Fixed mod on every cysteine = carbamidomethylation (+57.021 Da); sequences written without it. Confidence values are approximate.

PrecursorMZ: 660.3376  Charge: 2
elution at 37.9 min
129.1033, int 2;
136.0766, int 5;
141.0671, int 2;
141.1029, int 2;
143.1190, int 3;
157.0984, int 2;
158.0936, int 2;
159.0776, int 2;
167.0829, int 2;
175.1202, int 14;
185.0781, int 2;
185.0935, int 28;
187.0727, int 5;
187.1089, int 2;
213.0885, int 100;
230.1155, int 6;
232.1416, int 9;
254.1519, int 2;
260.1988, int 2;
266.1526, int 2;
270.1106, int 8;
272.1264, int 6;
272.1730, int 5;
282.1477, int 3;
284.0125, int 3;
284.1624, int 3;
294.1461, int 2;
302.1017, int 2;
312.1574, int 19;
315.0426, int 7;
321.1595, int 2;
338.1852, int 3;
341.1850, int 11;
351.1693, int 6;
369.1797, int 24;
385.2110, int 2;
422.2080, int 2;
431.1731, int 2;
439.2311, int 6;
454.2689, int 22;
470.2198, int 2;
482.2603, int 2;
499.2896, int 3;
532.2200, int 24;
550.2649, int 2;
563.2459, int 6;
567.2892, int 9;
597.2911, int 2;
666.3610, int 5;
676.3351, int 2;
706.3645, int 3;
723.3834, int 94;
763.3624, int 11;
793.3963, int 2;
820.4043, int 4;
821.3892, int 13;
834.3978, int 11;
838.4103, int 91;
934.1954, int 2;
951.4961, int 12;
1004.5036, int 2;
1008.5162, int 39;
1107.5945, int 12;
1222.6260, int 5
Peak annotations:
- b(2), 213.0885
- y(6), 723.3834
- y(7), 838.4103
- y(9), 1008.5162
- a(2), 185.0935
- b(4), 369.1797
- a(5), 454.2689
- b(3), 312.1574
- y(1), 175.1202
- y(7)-NH3, 821.3892
- y(10), 1107.5945
- y(8), 951.4961
- a(4), 341.1850
- y(4), 567.2892
- y(3), 439.2311
- b(4)-H2O, 351.1693
- QT internal, 230.1155
- DVG internal, 272.1264
- y(5), 666.3610
- imm Y, 136.0766
- y(7)-H2O, 820.4043
- y(2), 338.1852
- a(3), 284.1624
- b(3)-H2O, 294.1461
- y(2)-NH3, 321.1595
- VG-CO internal, 129.1033
- y(3)-NH3, 422.2080
- y(4)-NH3, 550.2649
- b(5), 482.2603
- y(1)-NH3, 158.0936
- b(6), 597.2911
- DVGI internal, 385.2110
- VG internal, 157.0984
First choice: PDVGIN[Deamidated]GVQTYR (firm, 99%)
Modifications: deamidation on N6
Chemical formula: C57H90N16O20
Mass error: +6.8 ppm
Source protein: Protocadherin-20 (PCDH20, Q8N6Y1)
Position in protein: 237-248
Protein's organism: Homo sapiens

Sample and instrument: The sample was prepared from Homo sapiens. The peptide ions were fragmented by HCD.